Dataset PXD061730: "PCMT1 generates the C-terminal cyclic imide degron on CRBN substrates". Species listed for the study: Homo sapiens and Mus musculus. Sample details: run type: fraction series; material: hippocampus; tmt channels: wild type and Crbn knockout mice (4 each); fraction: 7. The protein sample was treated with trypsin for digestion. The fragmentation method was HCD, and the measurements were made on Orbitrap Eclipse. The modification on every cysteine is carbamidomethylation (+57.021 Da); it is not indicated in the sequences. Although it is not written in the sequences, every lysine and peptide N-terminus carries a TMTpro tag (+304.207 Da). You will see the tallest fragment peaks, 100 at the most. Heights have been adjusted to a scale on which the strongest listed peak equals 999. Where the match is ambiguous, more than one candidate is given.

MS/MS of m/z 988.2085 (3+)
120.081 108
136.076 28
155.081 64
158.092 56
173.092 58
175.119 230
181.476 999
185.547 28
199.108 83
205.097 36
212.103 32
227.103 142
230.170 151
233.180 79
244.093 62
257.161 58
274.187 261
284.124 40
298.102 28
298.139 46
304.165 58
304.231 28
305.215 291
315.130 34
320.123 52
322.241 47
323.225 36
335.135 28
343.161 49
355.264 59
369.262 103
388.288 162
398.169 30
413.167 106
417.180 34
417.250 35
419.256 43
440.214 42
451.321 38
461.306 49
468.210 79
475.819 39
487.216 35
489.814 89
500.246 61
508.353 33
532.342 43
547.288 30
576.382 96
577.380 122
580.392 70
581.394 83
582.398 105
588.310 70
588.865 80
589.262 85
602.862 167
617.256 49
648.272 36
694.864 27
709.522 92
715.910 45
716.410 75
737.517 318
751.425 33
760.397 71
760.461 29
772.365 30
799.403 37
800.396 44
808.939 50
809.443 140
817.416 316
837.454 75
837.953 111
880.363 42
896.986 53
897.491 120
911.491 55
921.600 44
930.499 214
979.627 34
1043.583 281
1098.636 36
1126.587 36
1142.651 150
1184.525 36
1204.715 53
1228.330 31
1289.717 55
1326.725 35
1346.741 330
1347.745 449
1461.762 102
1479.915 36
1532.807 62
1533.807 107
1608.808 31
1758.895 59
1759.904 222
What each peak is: 175.12: y1; 274.19: y2; 588.31: y5; 760.40: y7; 817.42: y8; 930.50: y9; 1043.58: y10; 1142.65: y11; 1289.72: y12; 1346.74: y13; 1461.76: y14; 1532.81: y15; 1758.90: y17; 737.52: b1; 369.26: b1^2; 921.60: b3; 461.31: b3^2; 489.81: b4^2; 1204.72: b6; 602.86: b6^2; 715.91: b8^2; 751.43: b9^2; 808.94: b10^2; 837.45: b11^2; 158.09: y1-17; 257.16: y2-17; 500.25: y4-17; 799.40: y8-18; 800.40: y8-17; 709.52: a1; 244.09: internal ADG; 284.12: internal GPE; 298.14: internal PEA; 304.17: internal GFV; 315.13: internal ANE; 320.12: internal DGF; 343.16: internal NEV; 413.17: internal PEAD; 417.25: internal GFVL; 468.21: internal PSGPE; 617.26: internal PEADGF; 120.08: imm. F; 305.22: whole tag; 716.41: b8^2 13C; 837.95: b11^2 13C; 1347.75: y13 13C; 1533.81: y15 13C
ID: KPSGPEPEADGFVLLGATANEVR [0.99]
PTMs: only the fixed ones; Precursor error: -0.7 ppm; Share of listed intensity explained: 56%; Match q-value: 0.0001; Stretches of unproven order: P2-S3, P5-E6, P7-E8, A17-T18, A19-E21